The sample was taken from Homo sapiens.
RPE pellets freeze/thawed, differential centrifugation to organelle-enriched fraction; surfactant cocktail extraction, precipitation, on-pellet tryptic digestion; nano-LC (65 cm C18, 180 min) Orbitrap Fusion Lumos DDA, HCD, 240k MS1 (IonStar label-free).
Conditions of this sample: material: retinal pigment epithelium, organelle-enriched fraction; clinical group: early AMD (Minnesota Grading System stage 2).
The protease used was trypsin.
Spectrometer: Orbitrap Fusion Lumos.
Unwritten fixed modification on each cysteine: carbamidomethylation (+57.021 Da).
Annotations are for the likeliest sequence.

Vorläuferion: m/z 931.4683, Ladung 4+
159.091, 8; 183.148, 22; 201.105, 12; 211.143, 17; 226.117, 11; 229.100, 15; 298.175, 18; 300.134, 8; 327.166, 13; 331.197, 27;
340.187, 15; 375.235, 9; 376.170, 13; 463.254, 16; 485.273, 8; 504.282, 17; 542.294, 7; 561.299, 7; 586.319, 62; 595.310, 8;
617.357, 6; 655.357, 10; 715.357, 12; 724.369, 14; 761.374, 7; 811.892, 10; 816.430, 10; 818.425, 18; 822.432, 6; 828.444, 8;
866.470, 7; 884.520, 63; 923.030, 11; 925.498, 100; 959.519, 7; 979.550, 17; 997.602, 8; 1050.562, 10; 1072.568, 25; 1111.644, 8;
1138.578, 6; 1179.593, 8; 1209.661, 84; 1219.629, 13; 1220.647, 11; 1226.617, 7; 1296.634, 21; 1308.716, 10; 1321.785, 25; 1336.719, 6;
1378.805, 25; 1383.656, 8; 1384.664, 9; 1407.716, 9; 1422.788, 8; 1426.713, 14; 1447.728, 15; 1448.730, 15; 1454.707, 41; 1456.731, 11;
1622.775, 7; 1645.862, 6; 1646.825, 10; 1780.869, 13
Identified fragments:
- y3 +PSK, 331.197
- y6 +PSA, 586.319
- y7 +E, 715.357
- y8 +L, 828.444
- y9 +P, 925.498
- y9^2, 463.254
- y10 +F, 1072.568
- y11 +F, 1219.629
- y13 +PM, 1447.728
- y13^2, 724.369
- b7, 816.430
- b11, 1296.634
- b12 +S, 1383.656
- b13 +A, 1454.707
- b16 +PQT, 1780.869
- b21^2, 1138.578
- a13, 1426.713
- internal PLS, 298.175
- internal PQT, 327.166
- internal PLE, 340.187
- internal PMF, 376.170
- internal PLEPSA, 595.310
- b12+i, 1384.664
- y13+i, 1448.730
Peptide call: SAPLYQRPGYYSAPQTPLSPTPMFFPLEPSAPSK 0.90
Modified residues: none; Theoretical neutral mass: 3721.8491 Da; Error: -1.3 ppm; Explained intensity: 47%; Protein match: Bestrophin-1 (BEST1, O76090); Location: 455-488; Observed mass: 3721.844 Da; Order not fixed by the main ion series: S1-R7, P8-Y11, P14-T16, P17-T21, P22-M23, P29-A31, P32-K34
Likely co-fragmented peptide: KEGGLGPLNIPLLADVTR [z=2] - y3 375.235, b5 485.273, b6 542.294, y5 561.299, b9 866.470, y8 884.520, b10 979.550, y9 997.602, y10 1111.644, y12 1321.785, y13 1378.805